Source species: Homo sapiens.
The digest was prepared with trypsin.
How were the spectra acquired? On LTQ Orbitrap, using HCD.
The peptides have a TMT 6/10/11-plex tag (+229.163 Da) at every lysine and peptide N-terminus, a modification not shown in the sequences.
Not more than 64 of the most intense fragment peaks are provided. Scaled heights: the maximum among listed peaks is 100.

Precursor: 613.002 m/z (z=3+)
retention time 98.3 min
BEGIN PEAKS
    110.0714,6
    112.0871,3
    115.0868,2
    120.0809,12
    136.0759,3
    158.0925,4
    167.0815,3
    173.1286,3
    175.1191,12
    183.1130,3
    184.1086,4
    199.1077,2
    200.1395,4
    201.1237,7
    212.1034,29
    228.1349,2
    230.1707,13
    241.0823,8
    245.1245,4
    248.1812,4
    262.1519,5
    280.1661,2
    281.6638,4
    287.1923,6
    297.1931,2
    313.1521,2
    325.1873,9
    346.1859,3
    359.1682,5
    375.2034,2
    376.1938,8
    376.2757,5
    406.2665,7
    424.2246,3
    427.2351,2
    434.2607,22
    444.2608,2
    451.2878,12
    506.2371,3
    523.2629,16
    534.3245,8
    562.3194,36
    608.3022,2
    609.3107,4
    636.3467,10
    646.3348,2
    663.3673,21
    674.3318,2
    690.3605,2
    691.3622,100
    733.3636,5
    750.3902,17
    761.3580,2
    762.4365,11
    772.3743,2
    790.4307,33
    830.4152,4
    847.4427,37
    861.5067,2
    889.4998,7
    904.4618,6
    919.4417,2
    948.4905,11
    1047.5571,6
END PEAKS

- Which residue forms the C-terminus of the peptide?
  R (arginine).

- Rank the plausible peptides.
  GFQEVVTPNIFNSR
Confidence: 99%
Not ruled out: -

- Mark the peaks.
  b4: 691.3622
y7: 847.4427
b3: 562.3194
b5: 790.4307
internal PN: 212.1034
b2: 434.2607
a4: 663.3673
y6: 750.3902
y4: 523.2629
tag ion: 230.1707
y1: 175.1191
F immonium: 120.0809
y8: 948.4905
a5: 762.4365
y5: 636.3467
internal PNI: 325.1873
a3: 534.3245
y3: 376.1938
a2: 406.2665
internal VT: 201.1237
b6: 889.4998
y9: 1047.5571
b1: 287.1923
y3-NH3: 359.1682
y2: 262.1519
y6-NH3: 733.3636
y2-NH3: 245.1245
internal NI-CO: 200.1395
y7-NH3: 830.4152
internal PN-CO: 184.1086
y1-NH3: 158.0925
y7++: 424.2246
R-NH3 immonium: 112.0871
y4-NH3: 506.2371
internal VT-CO: 173.1286
internal VT-H2O: 183.1130
internal TP: 199.1077
internal TPN: 313.1521
internal NI: 228.1349
a6: 861.5067
internal NIF: 375.2034
b4-NH3: 674.3318

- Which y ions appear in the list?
  y1, y2, y3, y4, y5, y6, y7, y8 and y9.

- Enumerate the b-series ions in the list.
  b1, b2, b3, b4, b5 and b6.